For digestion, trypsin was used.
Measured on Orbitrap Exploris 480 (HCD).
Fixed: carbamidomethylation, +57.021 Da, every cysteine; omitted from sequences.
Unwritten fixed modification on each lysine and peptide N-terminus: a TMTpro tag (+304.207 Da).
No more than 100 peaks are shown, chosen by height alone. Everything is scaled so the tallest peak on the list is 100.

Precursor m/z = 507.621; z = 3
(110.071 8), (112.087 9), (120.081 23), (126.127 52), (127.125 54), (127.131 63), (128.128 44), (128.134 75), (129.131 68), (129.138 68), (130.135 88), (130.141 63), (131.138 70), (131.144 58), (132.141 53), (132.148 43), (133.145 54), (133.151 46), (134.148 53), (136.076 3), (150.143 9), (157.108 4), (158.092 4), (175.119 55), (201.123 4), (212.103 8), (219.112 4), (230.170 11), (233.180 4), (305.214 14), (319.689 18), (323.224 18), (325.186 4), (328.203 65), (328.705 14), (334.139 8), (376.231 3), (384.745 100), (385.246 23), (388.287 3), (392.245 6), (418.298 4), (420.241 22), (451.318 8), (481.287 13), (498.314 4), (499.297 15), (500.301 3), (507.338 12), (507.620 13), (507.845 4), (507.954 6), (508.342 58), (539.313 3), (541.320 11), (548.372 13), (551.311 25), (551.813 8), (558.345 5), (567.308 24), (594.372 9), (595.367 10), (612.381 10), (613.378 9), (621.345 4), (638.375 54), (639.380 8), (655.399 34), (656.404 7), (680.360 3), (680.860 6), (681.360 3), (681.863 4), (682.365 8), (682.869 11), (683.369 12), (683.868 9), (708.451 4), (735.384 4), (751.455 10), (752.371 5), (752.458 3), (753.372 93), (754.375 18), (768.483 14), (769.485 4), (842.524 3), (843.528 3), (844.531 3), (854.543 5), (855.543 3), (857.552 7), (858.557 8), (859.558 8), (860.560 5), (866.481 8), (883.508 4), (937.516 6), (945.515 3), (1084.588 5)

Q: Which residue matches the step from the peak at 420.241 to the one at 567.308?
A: The peaks are 147.067 apart, matching phenylalanine (F) with residue mass 147.068.

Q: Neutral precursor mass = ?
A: M = (m/z − 1.00728) × 3 = 1519.841 Da.

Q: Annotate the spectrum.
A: [(175.119, "y1+ +R"), (558.345, "y4+ +NLR"), (655.399, "y5+ +P"), (328.203, "y5++"), (768.483, "y6+ +I"), (384.745, "y6++"), (883.508, "y7+ +D"), (551.311, "y9++ +FA"), (420.241, "b1+ +D"), (567.308, "b2+ +F"), (753.372, "b4+ +AD"), (157.108, "y1-H2O+"), (158.092, "y1-NH3+"), (541.320, "y4-NH3+"), (638.375, "y5-NH3+"), (319.689, "y5-NH3++"), (751.455, "y6-NH3+"), (376.231, "y6-NH3++"), (866.481, "y7-NH3+"), (937.516, "y8-NH3+"), (1084.588, "y9-NH3+"), (392.245, "a1+"), (539.313, "a2+"), (507.620, "prec+++"), (212.103, "int(PN)"), (219.112, "int(FA)"), (325.186, "int(IPN)"), (334.139, "int(FAD)"), (481.287, "int(PNLR)"), (112.087, "R-NH3 immonium"), (120.081, "F immonium"), (305.214, "tag ion"), (126.127, "tag reporter"), (127.125, "tag reporter"), (127.131, "tag reporter"), (128.128, "tag reporter"), (128.134, "tag reporter"), (129.131, "tag reporter"), (129.138, "tag reporter"), (130.135, "tag reporter"), (130.141, "tag reporter"), (131.138, "tag reporter"), (131.144, "tag reporter"), (132.141, "tag reporter"), (132.148, "tag reporter"), (133.145, "tag reporter"), (133.151, "tag reporter"), (134.148, "tag reporter"), (328.705, "y5++ iso1"), (385.246, "y6++ iso1"), (507.954, "prec+++ iso1"), (551.813, "y9++ iso1"), (639.380, "y5-NH3+ iso1"), (656.404, "y5+ iso1"), (752.458, "y6-NH3+ iso1"), (754.375, "b4+ iso1"), (769.485, "y6+ iso1")]

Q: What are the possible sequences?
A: DFADIPNLRR [near certain]

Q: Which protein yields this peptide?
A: Mimecan (OGN, P20774), residues 138 to 147.

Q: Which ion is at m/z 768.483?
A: Peak at m/z 768.483, assigned y6+: the last 6 residues (IPNLRR), charge 1+.

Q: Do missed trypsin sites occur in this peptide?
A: 1, namely after R9.